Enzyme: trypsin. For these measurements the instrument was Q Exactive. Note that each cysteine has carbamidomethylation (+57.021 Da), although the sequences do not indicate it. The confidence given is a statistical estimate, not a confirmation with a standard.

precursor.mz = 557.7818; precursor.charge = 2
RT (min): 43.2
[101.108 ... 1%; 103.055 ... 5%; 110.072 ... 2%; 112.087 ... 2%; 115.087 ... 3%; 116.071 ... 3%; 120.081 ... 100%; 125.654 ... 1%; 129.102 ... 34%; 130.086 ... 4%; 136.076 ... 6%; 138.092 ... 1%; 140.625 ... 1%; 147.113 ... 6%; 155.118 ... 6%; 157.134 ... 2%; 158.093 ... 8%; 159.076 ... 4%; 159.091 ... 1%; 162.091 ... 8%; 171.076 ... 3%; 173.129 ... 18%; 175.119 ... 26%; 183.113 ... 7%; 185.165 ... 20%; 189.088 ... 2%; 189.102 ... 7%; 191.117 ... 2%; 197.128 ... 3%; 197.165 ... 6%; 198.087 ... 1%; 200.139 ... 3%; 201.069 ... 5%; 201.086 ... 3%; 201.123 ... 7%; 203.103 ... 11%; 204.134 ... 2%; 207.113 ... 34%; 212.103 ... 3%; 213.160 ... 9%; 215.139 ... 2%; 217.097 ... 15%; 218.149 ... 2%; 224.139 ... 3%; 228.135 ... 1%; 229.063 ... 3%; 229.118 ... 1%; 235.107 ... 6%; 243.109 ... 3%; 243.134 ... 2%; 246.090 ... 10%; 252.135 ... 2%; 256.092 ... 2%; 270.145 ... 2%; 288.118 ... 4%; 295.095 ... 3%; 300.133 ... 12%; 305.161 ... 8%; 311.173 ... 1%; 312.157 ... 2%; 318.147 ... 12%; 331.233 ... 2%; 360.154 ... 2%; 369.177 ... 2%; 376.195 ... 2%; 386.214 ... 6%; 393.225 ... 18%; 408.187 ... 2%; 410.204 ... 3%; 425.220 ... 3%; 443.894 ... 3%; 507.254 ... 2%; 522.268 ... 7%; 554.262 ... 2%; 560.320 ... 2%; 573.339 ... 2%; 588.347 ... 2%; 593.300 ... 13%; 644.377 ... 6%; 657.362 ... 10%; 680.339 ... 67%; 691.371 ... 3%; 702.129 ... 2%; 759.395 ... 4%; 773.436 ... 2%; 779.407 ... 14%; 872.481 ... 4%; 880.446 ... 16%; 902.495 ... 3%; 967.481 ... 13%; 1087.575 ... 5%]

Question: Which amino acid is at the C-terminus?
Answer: It is arginine (R).

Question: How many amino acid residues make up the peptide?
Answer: Length: 10 residues.

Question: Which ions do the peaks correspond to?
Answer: imm F = 120.081 | y6 = 680.339 | a2 = 207.113 | y1 = 175.119 | y3 = 393.225 | int. TV-CO = 173.129 | y8 = 880.446 | b2-H2O = 217.097 | y7 = 779.407 | b6 = 593.300 | y9 = 967.481 | b3-H2O = 318.147 | y1-NH3 = 158.093 | y2-NH3 = 305.161 | int. TV = 201.123 | y4 = 522.268 | int. TV-H2O = 183.113 | b2 = 235.107 | int. SAE = 288.118 | int. SA = 159.076 | int. ST-H2O = 171.076 | int. AE = 201.086 | y3-NH3 = 376.195 | int. ST = 189.088 | imm R-NH3 = 112.087

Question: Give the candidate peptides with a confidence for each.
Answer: FSTVSAEAFR - 99%